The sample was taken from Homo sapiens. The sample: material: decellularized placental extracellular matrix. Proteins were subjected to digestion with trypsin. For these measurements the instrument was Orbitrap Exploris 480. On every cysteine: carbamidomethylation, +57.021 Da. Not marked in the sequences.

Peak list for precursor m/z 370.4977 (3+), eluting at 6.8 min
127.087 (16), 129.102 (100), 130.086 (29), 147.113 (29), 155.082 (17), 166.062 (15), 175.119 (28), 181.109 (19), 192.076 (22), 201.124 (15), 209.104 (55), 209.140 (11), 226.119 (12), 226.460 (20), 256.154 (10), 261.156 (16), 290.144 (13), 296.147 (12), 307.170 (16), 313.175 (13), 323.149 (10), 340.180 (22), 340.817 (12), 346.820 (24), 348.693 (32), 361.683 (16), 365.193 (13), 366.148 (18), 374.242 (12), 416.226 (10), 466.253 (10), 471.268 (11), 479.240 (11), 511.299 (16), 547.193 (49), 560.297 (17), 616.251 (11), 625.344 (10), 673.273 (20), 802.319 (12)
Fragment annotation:
y1 175.119
y2 290.144
y5 616.251
y6 673.273
y7 802.319
y9^3 346.820
b2 209.104
b6^2 296.147
a2 181.109
Proposed sequence: AHVEGPS[Dehydrated]CDR
Match probability: 80%
Lower-ranked matches: AHVEGPSCD[Dehydrated]R, probability 10%
From protein: Laminin subunit alpha-5 (LAMA5, O15230) | Species: Homo sapiens | Observed mass: 1108.471 Da